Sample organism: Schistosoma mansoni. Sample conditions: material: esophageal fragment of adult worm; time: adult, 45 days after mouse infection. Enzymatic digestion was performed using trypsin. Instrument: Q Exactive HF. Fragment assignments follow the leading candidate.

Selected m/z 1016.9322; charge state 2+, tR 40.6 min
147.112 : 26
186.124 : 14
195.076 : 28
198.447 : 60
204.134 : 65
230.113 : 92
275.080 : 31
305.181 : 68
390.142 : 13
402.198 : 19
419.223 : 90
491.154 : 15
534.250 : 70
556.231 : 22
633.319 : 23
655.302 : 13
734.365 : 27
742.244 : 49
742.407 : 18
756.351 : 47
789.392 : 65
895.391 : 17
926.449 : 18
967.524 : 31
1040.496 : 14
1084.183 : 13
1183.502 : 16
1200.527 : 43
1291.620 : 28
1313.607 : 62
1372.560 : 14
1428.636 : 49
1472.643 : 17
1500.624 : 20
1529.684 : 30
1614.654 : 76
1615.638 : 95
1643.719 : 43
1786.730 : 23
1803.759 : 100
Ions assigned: 147.11 y1, 204.13 y2, 305.18 y3, 419.22 y4, 556.23 y5, 655.30 y6, 756.35 y7, 926.45 y9, 1040.50 y10, 1200.53 y11, 1313.61 y12, 1428.64 y13, 1529.68 y14, 1643.72 y15, 1803.76 y16, 230.11 b2, 390.14 b3, 1614.65 b14, 186.12 y2-H2O, 402.20 y4-NH3, 1183.50 y11-NH3, 1786.73 y16-NH3, 275.08 C[Carbamidomethyl]N internal, 491.15 C[Carbamidomethyl]NTD internal
Best hit: TQC[Carbamidomethyl]NTDLC[Carbamidomethyl]NGLTVDNTGK and a sodium ion in place of a proton (+21.982 Da), position not fixed by the fragments (90%)
Precursor neutral mass: 2031.850 Da